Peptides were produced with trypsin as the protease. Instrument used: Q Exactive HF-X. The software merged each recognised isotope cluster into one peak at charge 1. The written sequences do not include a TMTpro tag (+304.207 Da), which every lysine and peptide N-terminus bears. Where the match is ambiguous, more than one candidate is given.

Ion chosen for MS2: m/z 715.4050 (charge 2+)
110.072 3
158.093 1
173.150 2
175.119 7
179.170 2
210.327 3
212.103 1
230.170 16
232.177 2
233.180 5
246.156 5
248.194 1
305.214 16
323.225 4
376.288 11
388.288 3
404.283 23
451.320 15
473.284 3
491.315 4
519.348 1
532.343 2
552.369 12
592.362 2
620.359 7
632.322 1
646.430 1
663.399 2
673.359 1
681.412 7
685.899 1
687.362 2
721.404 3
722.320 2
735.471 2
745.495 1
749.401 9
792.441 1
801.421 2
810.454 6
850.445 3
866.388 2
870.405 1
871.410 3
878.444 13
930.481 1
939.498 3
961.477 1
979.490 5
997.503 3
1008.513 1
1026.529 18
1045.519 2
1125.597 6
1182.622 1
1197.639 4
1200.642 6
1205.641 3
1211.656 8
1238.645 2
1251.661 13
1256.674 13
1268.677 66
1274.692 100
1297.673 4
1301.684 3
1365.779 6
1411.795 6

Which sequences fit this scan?
VSEEETK (0.99)

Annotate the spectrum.
305.214 = whole tag | 376.288 = a1 | 404.283 = b1 | 451.320 = y1 | 491.315 = b2 | 552.369 = y2 | 592.362 = a3 | 620.359 = b3 | 663.399 = y3-H2O | 681.412 = y3 | 721.404 = a4 | 749.401 = b4 | 792.441 = y4-H2O | 810.454 = y4 | 850.445 = a5 | 878.444 = b5 | 939.498 = y5 | 961.477 = b6-H2O | 979.490 = b6 | 1008.513 = y6-H2O | 1026.529 = y6

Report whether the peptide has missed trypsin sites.
No.

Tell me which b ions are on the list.
b1, b2, b3, b4, b5 and b6.